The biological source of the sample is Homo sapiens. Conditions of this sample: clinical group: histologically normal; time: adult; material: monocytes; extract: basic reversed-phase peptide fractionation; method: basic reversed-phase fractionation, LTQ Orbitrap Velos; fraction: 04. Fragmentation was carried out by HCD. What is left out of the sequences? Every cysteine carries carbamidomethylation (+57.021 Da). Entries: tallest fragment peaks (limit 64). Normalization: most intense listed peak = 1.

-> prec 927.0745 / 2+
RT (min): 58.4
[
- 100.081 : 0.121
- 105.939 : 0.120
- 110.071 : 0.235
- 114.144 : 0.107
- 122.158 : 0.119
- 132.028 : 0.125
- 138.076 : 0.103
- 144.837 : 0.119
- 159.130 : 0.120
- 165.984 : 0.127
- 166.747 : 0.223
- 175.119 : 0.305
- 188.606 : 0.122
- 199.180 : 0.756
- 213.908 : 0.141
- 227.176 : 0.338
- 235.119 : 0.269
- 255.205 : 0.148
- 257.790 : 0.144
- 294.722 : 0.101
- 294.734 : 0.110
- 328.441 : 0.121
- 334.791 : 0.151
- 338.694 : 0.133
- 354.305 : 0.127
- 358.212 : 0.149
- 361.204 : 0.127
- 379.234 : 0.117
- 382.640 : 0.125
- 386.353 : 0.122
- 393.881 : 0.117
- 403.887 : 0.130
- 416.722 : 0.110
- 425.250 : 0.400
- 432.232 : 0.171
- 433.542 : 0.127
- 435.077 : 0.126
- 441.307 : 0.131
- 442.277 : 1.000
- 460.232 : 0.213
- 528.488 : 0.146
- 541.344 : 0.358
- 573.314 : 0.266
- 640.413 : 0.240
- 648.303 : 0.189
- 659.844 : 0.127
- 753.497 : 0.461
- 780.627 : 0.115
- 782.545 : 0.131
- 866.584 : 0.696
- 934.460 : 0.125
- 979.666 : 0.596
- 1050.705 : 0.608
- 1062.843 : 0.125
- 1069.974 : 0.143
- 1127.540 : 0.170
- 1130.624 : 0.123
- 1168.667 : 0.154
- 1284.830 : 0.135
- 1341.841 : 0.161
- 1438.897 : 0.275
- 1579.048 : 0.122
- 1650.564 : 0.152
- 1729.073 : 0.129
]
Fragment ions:
* 175.119 = y1
* 442.277 = y4
* 541.344 = y5
* 640.413 = y6
* 753.497 = y7
* 866.584 = y8
* 979.666 = y9
* 1050.705 = y10
* 1284.830 = y12
* 1341.841 = y13
* 1438.897 = y14
* 227.176 = b2
* 425.250 = y4-17
* 199.180 = a2
* 235.119 = internal PH
* 460.232 = internal PGPHA
* 573.314 = internal PGPHAL
* 110.071 = Imm-H
Peptide candidates:
#1 LLTSPGPHALLLVVPLGR, high, 99%
Precursor error: +2.5 ppm
Bonds covered: 12 of 17
Source protein: GTPase IMAP family member 4 (GIMAP4, Q9NUV9)
Location: 108-125
Protein's organism: Homo sapiens
Observed mass: 1852.134 Da
Order not shown by the fragments: T3-S4, P7-H8, P15-G17